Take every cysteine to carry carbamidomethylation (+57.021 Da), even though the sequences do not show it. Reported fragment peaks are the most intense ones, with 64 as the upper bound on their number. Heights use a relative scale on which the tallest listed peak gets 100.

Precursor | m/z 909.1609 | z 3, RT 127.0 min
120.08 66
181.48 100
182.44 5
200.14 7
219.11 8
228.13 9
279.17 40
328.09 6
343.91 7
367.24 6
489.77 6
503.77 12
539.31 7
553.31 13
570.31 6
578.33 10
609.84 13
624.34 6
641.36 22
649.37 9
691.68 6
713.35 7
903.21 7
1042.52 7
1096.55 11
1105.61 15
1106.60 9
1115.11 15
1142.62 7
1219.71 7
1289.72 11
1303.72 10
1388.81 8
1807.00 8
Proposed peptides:
1) LGGLTQAPGNPVLAVQINQDKNFAFL: 90%
Modified residues: none | Elemental formula: C124H197N33O36 | Calculated mass: 2724.4599 Da | Matched intensity: 53% | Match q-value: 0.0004 | Protein match: Splicing factor U2AF 65 kDa subunit (U2AF2, P26368) | Location: 175-200 | Protein's organism: Homo sapiens | Observed mass: 2724.461 Da | Termini: one end was not made by the enzyme
Assigned peaks: 120.08 is immonium F | 200.14 is a3 | 219.11 is internal FA | 228.13 is b3 | 279.17 is y2 | 553.31 is b6-17 | 578.33 is internal PGNPVL | 624.34 is b7-17 | 641.36 is b7 | 1096.55 is y9 | 1105.61 is b12 | 1106.60 is b22-17^2+ | 1115.11 is b22^2+ | 1142.62 is y21^2+ | 1289.72 is b14 | 1388.81 is b15

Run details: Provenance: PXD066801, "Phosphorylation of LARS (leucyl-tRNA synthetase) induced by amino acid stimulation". Sampled organism(s): Homo sapiens. The study asks which post-translational modifications leucyl-tRNA synthetase (LARS) acquires when cells are stimulated with amino acids, linked to its lysosomal, mTORC1-activating role. FLAG-tagged LARS expressed in HEK293T cells was affinity-purified after 24 h amino acid starvation or after 1 h amino acid restimulation, and the LARS gel band was analysed for phosphorylation. The sample: strain: HEK293T; material: cells; genotype: overexpression of FLAG-tagged LARS; extract: anti-FLAG affinity purification, in-gel digest of LARS band. The sample was digested using trypsin. Mass spectrometer: Orbitrap Eclipse.